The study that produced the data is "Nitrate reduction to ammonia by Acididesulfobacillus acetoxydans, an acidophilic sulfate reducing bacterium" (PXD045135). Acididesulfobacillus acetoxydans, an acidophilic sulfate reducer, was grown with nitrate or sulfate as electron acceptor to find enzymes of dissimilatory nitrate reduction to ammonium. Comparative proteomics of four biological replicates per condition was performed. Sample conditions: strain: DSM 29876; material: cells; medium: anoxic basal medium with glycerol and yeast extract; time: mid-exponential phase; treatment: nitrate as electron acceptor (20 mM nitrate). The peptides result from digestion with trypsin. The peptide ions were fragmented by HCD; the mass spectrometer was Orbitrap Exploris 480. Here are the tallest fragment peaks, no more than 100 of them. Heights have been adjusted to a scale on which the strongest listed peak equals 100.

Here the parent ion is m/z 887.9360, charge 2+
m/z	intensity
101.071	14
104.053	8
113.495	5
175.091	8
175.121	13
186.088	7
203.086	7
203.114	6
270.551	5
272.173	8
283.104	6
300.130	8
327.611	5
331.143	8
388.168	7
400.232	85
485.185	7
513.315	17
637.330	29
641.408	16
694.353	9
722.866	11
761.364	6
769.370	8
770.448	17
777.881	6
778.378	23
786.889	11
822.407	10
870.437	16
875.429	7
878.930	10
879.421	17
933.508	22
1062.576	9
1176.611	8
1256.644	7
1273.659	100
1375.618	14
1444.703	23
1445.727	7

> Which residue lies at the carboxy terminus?
The residue is arginine (R).

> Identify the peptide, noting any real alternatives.
MAQGNPNEYEKLPGAR
Estimated confidence: 99%
Other contenders: none

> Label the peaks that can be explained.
[(1273.659, "y11"), (400.232, "y4"), (637.330, "y11^2+"), (1444.703, "y13"), (778.378, "y14-17^2+"), (933.508, "y8"), (513.315, "y5"), (879.421, "p-17^2+"), (770.448, "y7"), (641.408, "y6"), (1375.618, "b12"), (101.071, "Imm-Q"), (175.121, "y1"), (722.866, "y13^2+"), (786.889, "y14^2+"), (878.930, "p-18^2+"), (822.407, "y15^2+"), (1062.576, "y9"), (694.353, "y12^2+"), (331.143, "b3"), (175.091, "a2"), (1176.611, "y10"), (300.130, "int. QGN"), (104.053, "Imm-M"), (203.086, "b2"), (1256.644, "y11-17"), (186.088, "int. QG"), (388.168, "b4"), (485.185, "b5-17"), (777.881, "y14-18^2+")]

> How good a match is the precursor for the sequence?
Taking 887.9307 as the calculated m/z, the error equals +6.0 ppm.

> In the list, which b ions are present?
b2, b3, b4 and b12.

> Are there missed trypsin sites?
Missed after K11; count 1.